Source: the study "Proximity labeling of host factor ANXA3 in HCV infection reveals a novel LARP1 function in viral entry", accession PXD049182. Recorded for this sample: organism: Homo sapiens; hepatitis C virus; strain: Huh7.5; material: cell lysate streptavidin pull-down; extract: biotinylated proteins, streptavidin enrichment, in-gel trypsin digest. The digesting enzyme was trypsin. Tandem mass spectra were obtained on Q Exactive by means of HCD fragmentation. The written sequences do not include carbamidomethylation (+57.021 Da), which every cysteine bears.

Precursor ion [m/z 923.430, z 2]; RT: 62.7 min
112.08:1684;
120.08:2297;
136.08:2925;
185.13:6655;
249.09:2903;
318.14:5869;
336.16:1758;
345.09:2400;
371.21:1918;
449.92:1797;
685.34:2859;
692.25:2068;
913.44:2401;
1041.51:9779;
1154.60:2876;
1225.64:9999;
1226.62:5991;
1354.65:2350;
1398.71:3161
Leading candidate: M(+15.99)TDQEAIQDLWQWR(+10.01)
Probability correct: 99%
PTMs: oxidation on M1 and a heavy SILAC label on R14; Monoisotopic mass: 1844.8391 Da; Stretches of unproven order: M1-T2, D3-E5, D9-L10, W11-Q12
Marked peaks: 1225.64: y9; 1041.51: y7; 185.13: y1; 249.09: b2; 1154.60: y8; 685.34: y4; 913.44: y6; 692.25: b6; 371.21: y2